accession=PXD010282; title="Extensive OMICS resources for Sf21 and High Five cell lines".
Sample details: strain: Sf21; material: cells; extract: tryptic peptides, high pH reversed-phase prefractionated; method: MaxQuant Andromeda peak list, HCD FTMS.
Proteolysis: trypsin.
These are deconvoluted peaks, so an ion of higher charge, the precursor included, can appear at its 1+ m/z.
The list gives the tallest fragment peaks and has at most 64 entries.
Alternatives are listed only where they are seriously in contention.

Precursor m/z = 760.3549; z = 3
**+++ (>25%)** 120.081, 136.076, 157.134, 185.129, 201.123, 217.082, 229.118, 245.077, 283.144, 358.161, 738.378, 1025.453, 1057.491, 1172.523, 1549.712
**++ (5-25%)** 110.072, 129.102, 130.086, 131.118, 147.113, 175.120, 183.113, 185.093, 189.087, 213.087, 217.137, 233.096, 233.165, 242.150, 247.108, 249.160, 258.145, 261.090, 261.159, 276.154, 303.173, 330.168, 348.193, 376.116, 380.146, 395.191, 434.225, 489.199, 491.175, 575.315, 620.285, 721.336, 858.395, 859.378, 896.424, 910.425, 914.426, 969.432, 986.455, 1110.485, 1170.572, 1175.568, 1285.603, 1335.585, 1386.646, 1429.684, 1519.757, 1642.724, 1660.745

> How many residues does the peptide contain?
Number of residues: 20.

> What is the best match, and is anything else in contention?
LDEMLQYTDLAQHTADSAEK
Certainty: 0.99

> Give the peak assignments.
| m/z | ion |
|---|---|
| 110.07 | immonium H |
| 129.10 | y(1)-H2O |
| 130.09 | y(1)-NH3 |
| 136.08 | immonium Y |
| 147.11 | y(1) |
| 157.13 | int. LA-CO |
| 185.13 | int. LA |
| 189.09 | int. TD-CO |
| 201.12 | a(2) |
| 217.08 | int. TD |
| 229.12 | b(2) |
| 233.10 | int. EM-CO |
| 242.15 | int. LQ |
| 245.08 | int. DE |
| 258.15 | y(2)-H2O |
| 261.09 | int. EM |
| 276.15 | y(2) |
| 330.17 | a(3) |
| 358.16 | b(3) |
| 376.12 | int. DEM |
| 380.15 | int. YTD |
| 434.23 | y(4) |
| 489.20 | b(4) |
| 620.29 | y(6) |
| 721.34 | y(7) |
| 858.40 | y(8) |
| 969.43 | y(9)-NH3 |
| 986.46 | y(9) |
| 1057.49 | y(10) |
| 1170.57 | y(11) |
| 1285.60 | y(12) |
| 1386.65 | y(13) |
| 1549.71 | y(14) |
| 1660.75 | y(15)-NH3 |

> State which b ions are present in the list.
b2, b3 and b4.

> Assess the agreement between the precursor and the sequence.
The error is +0.2 ppm relative to the theoretical m/z of 760.3547.

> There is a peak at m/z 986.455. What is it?
The ion observed at m/z 986.455 is y(9). It represents the last 9 residues (QHTADSAEK), charge 1+.

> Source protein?
Laminin subunit alpha isoform X1 (LOC118263853, A0A9R0F4E5, Spodoptera frugiperda), residues 2307 to 2326.